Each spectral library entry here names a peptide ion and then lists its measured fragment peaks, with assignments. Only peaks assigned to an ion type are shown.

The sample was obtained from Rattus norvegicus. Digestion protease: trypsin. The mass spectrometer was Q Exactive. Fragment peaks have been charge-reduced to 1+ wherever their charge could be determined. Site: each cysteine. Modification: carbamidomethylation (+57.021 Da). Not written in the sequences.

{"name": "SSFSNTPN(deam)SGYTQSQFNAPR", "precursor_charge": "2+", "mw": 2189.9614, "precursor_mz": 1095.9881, "peaks": [[175.070,3,"b2"],[213.087,3,"int(PN(deam))"],[216.097,7,"int(NT)"],[235.107,4,"int(SF)"],[255.144,3,"y2-NH3"],[272.170,8,"y2"],[303.128,5,"int(SNT)"],[304.129,7,"b3-H2O"],[343.207,6,"y3"],[457.251,4,"y4"],[604.318,7,"y5"],[624.261,5,"b6"],[732.382,4,"y6"],[819.409,9,"y7"],[930.441,3,"y8-NH3"],[1048.505,12,"y9"],[1211.573,5,"y10"],[1268.597,16,"y11"],[1355.626,19,"y12"],[1470.646,8,"y13"],[1550.690,4,"y14-NH3"],[1567.708,100,"y14"],[1668.754,6,"y15"]]}
Match confidence: almost certain